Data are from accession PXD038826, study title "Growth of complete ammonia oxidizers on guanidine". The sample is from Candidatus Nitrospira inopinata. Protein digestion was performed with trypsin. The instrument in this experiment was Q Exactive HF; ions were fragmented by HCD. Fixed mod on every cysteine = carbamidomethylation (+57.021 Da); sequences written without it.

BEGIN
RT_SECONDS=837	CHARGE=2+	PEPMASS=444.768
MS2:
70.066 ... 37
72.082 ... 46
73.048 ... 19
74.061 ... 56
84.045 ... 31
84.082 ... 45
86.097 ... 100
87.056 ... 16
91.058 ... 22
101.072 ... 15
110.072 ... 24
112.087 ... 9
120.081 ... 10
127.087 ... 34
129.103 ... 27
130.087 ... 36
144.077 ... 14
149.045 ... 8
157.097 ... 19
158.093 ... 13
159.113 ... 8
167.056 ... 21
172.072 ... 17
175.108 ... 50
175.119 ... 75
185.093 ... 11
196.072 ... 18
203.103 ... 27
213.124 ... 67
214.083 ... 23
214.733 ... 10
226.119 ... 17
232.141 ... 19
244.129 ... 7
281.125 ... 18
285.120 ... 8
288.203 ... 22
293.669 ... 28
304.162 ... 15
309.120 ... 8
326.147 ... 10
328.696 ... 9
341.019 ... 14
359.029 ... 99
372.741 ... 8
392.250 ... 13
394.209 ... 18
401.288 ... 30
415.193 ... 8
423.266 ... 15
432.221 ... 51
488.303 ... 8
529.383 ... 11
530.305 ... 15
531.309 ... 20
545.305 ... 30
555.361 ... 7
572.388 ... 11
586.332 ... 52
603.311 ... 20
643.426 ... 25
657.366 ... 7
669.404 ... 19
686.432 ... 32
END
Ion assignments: 175.119: y1 +R; 288.203: y2 +L; 401.288: y3 +I; 572.388: y4 +K(carb); 686.432: y5 +N; 203.103: b2 +TT; 158.093: y1-NH3; 555.361: y4-NH3; 669.404: y5-NH3; 185.093: b2-H2O; 74.061: a1; 175.108: a2; 86.097: immonium L/I; 87.056: immonium N; 112.087: immonium R-NH3
Peptide matches:
- TTNK(carb)ILR (0.90)
Molecular formula: C37H69N13O12
Theoretical neutral mass: 887.5189 Da
Intensity explained: 30%
Cleavages seen: 5 of 6
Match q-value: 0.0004
Source protein: Urea ABC transporter, urea binding protein UrtA (urtA, A0A0S4KYR4)
Organism: Candidatus Nitrospira
Observed mass: 887.521 Da
Residues the ladder does not order: none